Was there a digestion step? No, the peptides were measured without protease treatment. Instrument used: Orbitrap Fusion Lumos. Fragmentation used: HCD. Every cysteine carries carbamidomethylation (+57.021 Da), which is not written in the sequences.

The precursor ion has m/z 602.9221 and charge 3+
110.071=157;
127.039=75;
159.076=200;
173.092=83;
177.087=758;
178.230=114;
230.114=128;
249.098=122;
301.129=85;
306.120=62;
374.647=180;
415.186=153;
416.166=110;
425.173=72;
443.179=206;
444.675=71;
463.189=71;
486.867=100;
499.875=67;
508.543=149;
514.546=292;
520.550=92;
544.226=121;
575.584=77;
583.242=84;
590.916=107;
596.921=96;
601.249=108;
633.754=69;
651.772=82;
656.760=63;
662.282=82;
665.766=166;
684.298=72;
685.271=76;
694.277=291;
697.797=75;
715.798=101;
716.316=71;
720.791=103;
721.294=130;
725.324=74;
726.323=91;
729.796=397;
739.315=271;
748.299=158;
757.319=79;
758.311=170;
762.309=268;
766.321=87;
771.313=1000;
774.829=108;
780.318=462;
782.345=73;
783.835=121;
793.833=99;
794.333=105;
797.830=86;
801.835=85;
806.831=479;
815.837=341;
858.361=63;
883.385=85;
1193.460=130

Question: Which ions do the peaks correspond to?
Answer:
- y2, 177.087
- b2, 249.098
- b3, 306.120
- b4, 443.179
- b5, 544.226
- b6, 601.249
- b6++, 301.129
- b7++, 374.647
- b8++, 425.173
- b12, 1193.460
- b13++, 665.766
- b14++, 694.277
- b15++, 729.796
- b16++, 780.318
- b17++, 815.837
- y2-H2O, 159.076
- y3-H2O, 230.114
- y8-H2O, 725.324
- y9-H2O, 782.345
- y10-H2O, 883.385
- b6-H2O, 583.242
- b8-H2O++, 416.166
- b9-H2O++, 444.675
- b13-H2O++, 656.760
- b14-H2O++, 685.271
- b15-H2O++, 720.791
- b16-H2O++, 771.313
- b17-H2O++, 806.831
- a4, 415.186
- p-H2O+++, 596.921
- int AT, 173.092
- immonium H, 110.071
- b15-H2O++ M+1, 721.294

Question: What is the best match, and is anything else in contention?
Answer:
1) [Gln->pyro-Glu]-QHGHTGM[Oxidation]TGTGEHGATATG: 99%

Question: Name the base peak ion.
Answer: m/z 771.313 is identified as b16-H2O++, representing the first 16 residues (QHGHTGMTGTGEHGAT), charge 2+ after loss of water.